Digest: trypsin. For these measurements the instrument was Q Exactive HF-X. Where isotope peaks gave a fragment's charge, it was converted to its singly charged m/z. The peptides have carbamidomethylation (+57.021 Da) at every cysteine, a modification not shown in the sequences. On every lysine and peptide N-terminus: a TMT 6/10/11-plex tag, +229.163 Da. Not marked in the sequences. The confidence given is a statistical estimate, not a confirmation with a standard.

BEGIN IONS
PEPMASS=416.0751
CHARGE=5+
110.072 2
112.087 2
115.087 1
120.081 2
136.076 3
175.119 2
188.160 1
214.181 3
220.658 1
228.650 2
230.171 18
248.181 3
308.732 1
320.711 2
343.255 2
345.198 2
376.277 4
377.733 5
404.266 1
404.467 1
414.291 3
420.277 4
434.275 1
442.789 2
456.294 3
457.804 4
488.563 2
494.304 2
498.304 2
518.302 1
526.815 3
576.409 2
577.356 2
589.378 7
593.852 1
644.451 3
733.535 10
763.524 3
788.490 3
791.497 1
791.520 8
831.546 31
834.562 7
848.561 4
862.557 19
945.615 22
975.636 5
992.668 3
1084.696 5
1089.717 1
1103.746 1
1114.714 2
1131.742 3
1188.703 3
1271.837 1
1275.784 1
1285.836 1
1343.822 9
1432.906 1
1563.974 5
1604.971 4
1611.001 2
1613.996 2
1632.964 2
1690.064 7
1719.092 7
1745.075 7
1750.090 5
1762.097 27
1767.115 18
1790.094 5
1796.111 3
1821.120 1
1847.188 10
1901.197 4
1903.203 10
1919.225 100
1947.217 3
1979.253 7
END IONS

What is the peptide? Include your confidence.
GKFAIRPDKK
Certainty: confident, 99%

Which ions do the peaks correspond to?
y4 = 945.615, b4 = 862.557, cleaved tag = 230.171, y2 = 733.535, b8 = 1343.822, b3 = 791.520, a4 = 834.562, y5-NH3 = 1084.696, b5 = 975.636, y1 = 376.277, y3 = 848.561, b2 = 644.451, b6 = 1131.742, a3 = 763.524, imm. F = 120.081, b6-NH3 = 1114.714, imm. R-NH3 = 112.087, y8 = 1432.906, y7 = 1285.836, a6 = 1103.746

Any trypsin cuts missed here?
2, C-terminal to K2 and K9.

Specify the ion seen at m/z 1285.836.
It is y7 at m/z 1285.836: the last 7 residues (AIRPDKK), charge 1+.

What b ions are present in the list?
b2, b3, b4, b5, b6 and b8.